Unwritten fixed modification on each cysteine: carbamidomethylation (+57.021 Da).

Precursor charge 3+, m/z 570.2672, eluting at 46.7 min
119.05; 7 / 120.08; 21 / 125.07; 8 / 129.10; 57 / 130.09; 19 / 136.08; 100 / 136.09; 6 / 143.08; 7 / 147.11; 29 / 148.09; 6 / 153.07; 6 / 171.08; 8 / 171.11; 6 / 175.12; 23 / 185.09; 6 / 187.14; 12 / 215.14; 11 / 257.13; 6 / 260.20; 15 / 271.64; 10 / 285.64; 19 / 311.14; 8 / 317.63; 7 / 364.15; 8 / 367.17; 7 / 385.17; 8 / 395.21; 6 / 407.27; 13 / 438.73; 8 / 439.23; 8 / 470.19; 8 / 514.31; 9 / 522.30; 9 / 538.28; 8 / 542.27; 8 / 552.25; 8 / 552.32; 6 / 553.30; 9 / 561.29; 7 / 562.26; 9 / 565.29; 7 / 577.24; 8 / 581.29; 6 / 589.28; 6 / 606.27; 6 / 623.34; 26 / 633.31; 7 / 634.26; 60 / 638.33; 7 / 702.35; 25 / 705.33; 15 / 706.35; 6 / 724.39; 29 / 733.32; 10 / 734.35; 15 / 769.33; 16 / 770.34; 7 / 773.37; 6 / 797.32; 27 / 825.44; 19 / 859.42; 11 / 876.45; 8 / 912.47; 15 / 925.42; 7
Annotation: 120.08 immonium F | 129.10 y(1)-H2O | 130.09 y(1)-NH3 | 136.08 immonium Y | 147.11 y(1) | 260.20 y(2) | 317.63 b(6)++ | 364.15 internal-TDF | 407.27 y(3) | 522.30 y(4) | 577.24 b(5) | 606.27 a(6) | 623.34 y(5) | 634.26 b(6) | 724.39 y(6) | 733.32 b(7)-CH4SO | 769.33 a(7) | 797.32 b(7) | 825.44 y(7) | 912.47 y(8)
Candidates:
* TRDM[Oxidation]GGYSTTTDFIK (confident)
Molecular formula: C72H113N19O27S; Monoisotopic mass: 1707.7774 Da; Precursor mass error: +1.4 ppm; Explained intensity: 56%; Bonds covered: 10 of 14; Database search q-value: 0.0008

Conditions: Organisms in this study: Homo sapiens and Mus musculus. The study maps the composition of the excitatory synapse by proteomics of postsynaptic density (PSD) preparations from human iPSC-derived induced neurons and third-trimester fetal human cortex. It also maps the interactors of the neurodevelopmental disorder proteins CUL3 and DDX3X by immunoprecipitation from adult mouse cortex, with IgG as control. Sample details: material: cortex; genotype: wild type; treatment: immunoprecipitation with anti-CUL3; time: adult; extract: immunoprecipitate. Digestion protease: trypsin. Mass spectrometer Q Exactive, fragmentation HCD.